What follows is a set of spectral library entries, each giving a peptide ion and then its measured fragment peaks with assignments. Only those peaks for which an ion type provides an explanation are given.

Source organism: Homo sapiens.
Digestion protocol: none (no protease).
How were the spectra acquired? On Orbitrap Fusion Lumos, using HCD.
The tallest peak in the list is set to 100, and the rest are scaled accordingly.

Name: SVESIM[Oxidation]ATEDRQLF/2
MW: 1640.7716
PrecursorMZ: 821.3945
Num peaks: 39
120.081 9 imm(F)
159.113 76 a2
166.086 9 y1
173.129 6 internal SI-28
187.108 58 b2
199.071 9 internal ES-18
201.123 6 internal SI
217.082 9 internal ES
219.080 6 internal M[Oxidation]A
261.127 5 internal IM[Oxidation]
279.171 6 y2
298.140 5 b3-18
316.150 23 b3
348.159 7 internal SIM[Oxidation]
385.172 44 b4-18
403.183 21 b4
477.204 4 internal ESIM[Oxidation]
498.255 15 b5-18
563.329 21 y4
645.293 5 b6-18
678.357 27 y5
789.395 10 y6-18
807.401 35 y6
890.439 5 y7-18
891.423 4 y7-17
908.447 67 y7
979.485 100 y8
1062.522 74 y9-64
1108.505 10 y9-18
1126.519 98 y9
1171.561 4 b11-64
1175.607 16 y10-64
1235.555 6 b11
1239.606 19 y10
1262.640 26 y11-64
1326.636 34 y11
1363.616 9 b12
1391.685 14 y12-64
1455.678 12 y12
Posterior probability: 0.99